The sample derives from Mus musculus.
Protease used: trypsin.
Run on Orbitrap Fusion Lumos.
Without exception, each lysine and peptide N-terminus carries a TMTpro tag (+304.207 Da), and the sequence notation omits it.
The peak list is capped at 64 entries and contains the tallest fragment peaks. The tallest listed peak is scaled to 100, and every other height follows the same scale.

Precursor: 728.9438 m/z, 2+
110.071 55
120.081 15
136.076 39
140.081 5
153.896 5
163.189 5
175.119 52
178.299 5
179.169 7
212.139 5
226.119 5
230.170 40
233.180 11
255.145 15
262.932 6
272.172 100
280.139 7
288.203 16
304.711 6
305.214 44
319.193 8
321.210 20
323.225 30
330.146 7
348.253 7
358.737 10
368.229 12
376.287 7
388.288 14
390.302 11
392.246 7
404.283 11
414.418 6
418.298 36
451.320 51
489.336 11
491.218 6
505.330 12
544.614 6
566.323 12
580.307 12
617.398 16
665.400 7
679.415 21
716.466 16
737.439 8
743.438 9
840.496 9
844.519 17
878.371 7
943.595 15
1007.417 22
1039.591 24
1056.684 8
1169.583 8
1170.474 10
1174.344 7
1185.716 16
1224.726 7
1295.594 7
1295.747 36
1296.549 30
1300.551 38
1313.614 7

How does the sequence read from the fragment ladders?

Precursor m/z = 728.9438, charge = 2+, neutral mass = 1455.873 Da.

Starting from water plus a proton (19.018), the y series reads from the C-terminus:
y1 175.119: +156.101 = R
y2 272.172: +97.053 = P
y? 840.496: +568.324 = a stretch of undetermined residues
y? 1039.591: +199.095 = a gap that fits A + Q (order open)
Last y -> MH+ (whole peptide): 417.29 = L/I with the terminal +304.21

b series, N-terminal end first, starting from the mass of a proton (1.007):
b1 418.298: +417.291 = L/I with the terminal +304.21
b2 489.336: +71.038 = A
b3 617.398: +128.062 = Q
b4 716.466: +99.068 = V
b5 844.519: +128.053 = Q
b6 943.595: +99.076 = V
b7 1056.684: +113.089 = L/I
b8 1185.716: +129.032 = E
(MH+ - H2O) less the final b ion: 253.15 = a gap that fits P + R (order open)

Sequence matched: LAQVQVLEPR (theoretical mass 1455.873 Da). The steps do not tell L from I, so the letters chosen there are not shown by the ladders.

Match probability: 99%
What each peak is:
y1: 175.119
y2-NH3: 255.145
y2: 272.172
intact tag: 305.214
a1: 390.302
b1: 418.298
b2: 489.336
b3: 617.398
b4: 716.466
y7: 840.496
b5: 844.519
b6: 943.595
y9: 1039.591
b7: 1056.684
b8: 1185.716